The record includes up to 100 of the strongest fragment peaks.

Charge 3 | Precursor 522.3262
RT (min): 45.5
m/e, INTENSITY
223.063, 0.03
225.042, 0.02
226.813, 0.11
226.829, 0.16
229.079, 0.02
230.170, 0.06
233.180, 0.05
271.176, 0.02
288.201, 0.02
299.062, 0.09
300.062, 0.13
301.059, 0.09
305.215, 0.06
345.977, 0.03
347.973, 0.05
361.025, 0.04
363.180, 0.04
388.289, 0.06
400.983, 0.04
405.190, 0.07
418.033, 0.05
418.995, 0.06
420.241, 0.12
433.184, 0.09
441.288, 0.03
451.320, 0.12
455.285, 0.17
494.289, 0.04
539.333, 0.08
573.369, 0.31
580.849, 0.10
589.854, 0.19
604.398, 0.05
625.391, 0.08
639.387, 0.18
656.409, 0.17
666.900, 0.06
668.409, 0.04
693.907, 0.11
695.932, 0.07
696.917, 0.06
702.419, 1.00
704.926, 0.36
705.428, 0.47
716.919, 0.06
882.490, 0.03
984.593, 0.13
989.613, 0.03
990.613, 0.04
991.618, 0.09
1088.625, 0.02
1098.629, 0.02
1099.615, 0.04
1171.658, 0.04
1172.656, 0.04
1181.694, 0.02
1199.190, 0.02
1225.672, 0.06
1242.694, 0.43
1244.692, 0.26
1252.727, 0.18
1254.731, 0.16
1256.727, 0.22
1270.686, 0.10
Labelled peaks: 271.18 is y2-NH3; 288.20 is y2; 305.22 is whole tag; 420.24 is b1; 455.29 is b3(2+); 539.33 is b5(2+); 573.37 is y8(2+); 580.85 is b6-H2O(2+); 589.85 is b6(2+); 639.39 is b7(2+); 656.41 is y6; 695.93 is b8(2+)
Proposed sequence: (+304.21)-N(+0.98)GK(+304.21)PATVLR
Est. probability: 98%
Close rivals: none
Chemical formula: C57[13C]14H123N15[15N]4O19 | Precursor error: -1.7 ppm | Share of listed intensity explained: 21% | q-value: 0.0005 | Protein's organism: Bdellovibrio bacteriovorus | Neutral mass: 1563.957 Da

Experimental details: Proteolytic enzyme: trypsin. Measurements were performed with Orbitrap Fusion Lumos as the instrument.